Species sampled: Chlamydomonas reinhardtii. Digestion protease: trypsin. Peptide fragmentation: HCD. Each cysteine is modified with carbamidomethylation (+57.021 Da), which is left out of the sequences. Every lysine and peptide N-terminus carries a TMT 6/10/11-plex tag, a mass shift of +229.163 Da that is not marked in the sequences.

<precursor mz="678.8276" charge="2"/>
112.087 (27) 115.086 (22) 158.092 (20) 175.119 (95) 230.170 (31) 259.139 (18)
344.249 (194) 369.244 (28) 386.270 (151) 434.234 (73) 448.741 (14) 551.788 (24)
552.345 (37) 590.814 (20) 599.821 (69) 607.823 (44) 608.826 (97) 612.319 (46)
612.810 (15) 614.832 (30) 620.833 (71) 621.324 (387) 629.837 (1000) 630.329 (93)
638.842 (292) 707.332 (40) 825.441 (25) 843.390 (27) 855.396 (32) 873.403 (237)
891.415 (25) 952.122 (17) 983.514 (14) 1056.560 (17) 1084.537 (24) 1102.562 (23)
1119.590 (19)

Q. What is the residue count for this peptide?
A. 10 residues.

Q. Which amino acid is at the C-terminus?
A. R (arginine).

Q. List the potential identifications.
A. RPS(ph)GSEASTR
Confidence: confident, 98%

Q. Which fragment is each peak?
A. 175.119 = y1; 434.234 = y4; 386.270 = b1; 707.332 = b4; 158.092 = y1-NH3; 259.139 = y2-NH3; 873.403 = y9-H3PO4; 552.345 = b3-H3PO4; 825.441 = b6-H3PO4; 448.741 = b7-H3PO4++; 983.514 = b8-H3PO4; 1084.537 = b9-H3PO4; 629.837 = precursor-H3PO4++; 112.087 = imm R-NH3; 230.170 = cleaved tag

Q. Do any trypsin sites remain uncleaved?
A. Zero missed sites.

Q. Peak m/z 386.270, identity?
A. It is b1 at m/z 386.270: the first residue (R), charge 1+.